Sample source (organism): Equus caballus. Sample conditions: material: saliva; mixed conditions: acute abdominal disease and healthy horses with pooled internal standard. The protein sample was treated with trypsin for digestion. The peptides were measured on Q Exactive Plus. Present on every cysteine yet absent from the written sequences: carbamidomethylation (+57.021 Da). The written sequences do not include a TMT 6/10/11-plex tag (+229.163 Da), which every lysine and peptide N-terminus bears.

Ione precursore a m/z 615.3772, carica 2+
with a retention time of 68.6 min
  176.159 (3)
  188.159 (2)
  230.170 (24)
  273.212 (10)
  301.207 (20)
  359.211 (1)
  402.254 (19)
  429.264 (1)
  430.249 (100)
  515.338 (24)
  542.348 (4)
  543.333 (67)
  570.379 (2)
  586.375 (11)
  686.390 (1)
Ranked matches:
1. EVIDPAK (confidence 0.40)
Measured neutral mass: 1228.740 Da
Labelled peaks:
ion	m/z
cleaved tag	230.170
b1	359.211
b4	686.390